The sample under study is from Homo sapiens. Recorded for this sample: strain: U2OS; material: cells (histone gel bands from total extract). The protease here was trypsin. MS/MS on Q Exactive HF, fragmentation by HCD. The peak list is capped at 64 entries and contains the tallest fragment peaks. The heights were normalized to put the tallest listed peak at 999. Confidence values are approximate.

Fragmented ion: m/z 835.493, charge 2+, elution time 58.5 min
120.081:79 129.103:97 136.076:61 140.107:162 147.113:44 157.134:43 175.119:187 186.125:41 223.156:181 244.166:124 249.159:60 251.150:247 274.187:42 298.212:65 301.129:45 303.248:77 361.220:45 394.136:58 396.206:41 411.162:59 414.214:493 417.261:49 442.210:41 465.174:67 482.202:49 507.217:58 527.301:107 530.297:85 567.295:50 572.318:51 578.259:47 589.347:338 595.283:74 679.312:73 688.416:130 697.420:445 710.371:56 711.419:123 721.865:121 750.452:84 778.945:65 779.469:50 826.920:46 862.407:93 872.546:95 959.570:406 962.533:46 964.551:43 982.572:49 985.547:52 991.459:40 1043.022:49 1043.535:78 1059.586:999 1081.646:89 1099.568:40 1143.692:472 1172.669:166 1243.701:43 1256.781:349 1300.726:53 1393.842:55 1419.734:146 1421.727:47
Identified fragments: Imm-F (120.081), Imm-Y (136.076), y(1) (175.119), int HL-CO (223.156), a(2) (249.159), int HL (251.150), y(2) (274.187), int LK[+56.0262] (298.212), int YH (301.129), b(3)-H2O (396.206), b(3) (414.214), b(4) (527.301), y(5)-NH3 (572.318), y(5) (589.347), y(6) (688.416), y(11)^2 (697.420), b(5) (711.419), y(12)^2 (778.945), y(7) (872.546), y(8) (959.570), b(7)-H2O (964.551), b(7) (982.572), b(8) (1081.646), y(9) (1143.692), y(10) (1256.781), y(11) (1393.842)
Peptide call: IYHLK[+56.0262]SK[+56.0262]VPAFVR 0.90
Modified residues: propionylation on K5 and propionylation on K7 | Chemical formula: C81H128N20O18 | Calculated monoisotopic mass: 1668.9715 Da | Bonds covered: 10 of 12 | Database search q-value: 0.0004 | Source protein: Phosphatidylinositol transfer protein beta isoform (PITPNB, P48739) | Stretches of unproven order: P9-F11